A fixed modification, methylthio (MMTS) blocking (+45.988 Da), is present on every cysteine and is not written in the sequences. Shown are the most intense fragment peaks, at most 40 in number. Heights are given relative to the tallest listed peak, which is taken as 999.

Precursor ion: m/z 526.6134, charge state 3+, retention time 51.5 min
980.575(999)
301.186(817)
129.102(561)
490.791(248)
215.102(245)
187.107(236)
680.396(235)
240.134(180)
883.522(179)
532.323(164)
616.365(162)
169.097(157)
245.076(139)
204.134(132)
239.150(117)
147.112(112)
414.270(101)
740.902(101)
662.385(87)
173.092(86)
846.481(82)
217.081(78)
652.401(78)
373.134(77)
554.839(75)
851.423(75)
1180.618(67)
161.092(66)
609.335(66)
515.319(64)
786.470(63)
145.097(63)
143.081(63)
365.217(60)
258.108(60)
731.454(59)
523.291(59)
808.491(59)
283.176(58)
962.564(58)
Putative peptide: STTATAAQDAKPFLR - 90%
Elemental formula: C68H112N20O23
Precursor mass error: -1.6 ppm
Cleavages seen: 5 of 14
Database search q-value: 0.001
Protein match: COP1-interacting protein 7 (AXG93_3544s1010, A0A176VPS5)
Neutral mass: 1576.818 Da
Order not shown by the fragments: S1-A4, T5-A6, A7-Q8, A10-K11, P12-R15
Peak identities: [(532.323, "y4"), (731.454, "y6"), (846.481, "y7"), (523.291, "y9++"), (609.335, "y11++"), (161.092, "a2")]
Likely interfering peptide: VDEQKPPGITTLPGK/3 at m/z 527.29, with y1 147.112, y2 204.134, b2 215.102, y3 301.186, y4 414.270, y5 515.319, y6 616.365, y8 786.470, b8 851.423, y9 883.522, y10 980.575

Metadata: The sample was obtained from Marchantia polymorpha. The peptides result from digestion with trypsin. The mass spectrometer used was Orbitrap Exploris 480, with HCD as the fragmentation method.